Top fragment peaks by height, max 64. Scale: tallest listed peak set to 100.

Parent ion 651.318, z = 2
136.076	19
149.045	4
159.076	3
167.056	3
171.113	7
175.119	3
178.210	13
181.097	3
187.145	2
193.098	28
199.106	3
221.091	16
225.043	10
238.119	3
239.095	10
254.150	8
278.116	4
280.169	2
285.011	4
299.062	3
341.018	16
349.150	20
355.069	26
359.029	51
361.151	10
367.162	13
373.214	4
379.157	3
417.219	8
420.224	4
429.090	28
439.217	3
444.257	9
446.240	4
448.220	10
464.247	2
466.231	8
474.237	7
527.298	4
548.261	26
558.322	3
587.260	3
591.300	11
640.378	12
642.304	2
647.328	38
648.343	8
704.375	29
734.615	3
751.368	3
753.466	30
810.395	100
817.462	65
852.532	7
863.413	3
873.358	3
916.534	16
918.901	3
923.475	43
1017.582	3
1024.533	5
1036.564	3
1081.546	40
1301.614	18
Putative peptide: GYGTLYVMNQR (near certain)
Modifications: none
Molecular formula: C57H88N16O17S
Monoisotopic mass: 1300.6234 Da
Share of listed intensity explained: 42%
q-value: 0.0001
Protein: General transcription factor IIH subunit 1 (LOC113499285, A0A7E5W4G7)
Residues: 20-30
Neutral mass: 1300.621 Da
Residues whose order the peaks leave open: G1-Y2, N9-Q10
Peaks accounted for:
mz,ion
136.08,immonium Y
159.08,GT internal
175.12,y1
193.10,a2
221.09,b2
278.12,b3
361.15,b4-H2O
379.16,b4
417.22,y3
474.24,b5-H2O
548.26,y4
642.30,precursor-H2O²⁺
647.33,y5
810.40,y6
923.48,y7
1024.53,y8
1081.55,y9

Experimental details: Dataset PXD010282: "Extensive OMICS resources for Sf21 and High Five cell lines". The study's record names Spodoptera frugiperda and Trichoplusia ni. Sample details: strain: High Five; material: cells; extract: tryptic peptides, high pH reversed-phase prefractionated; method: MaxQuant Andromeda peak list, HCD FTMS. Digestion protease: trypsin. Fragments with a clear isotope pattern were recalculated as singly charged ions.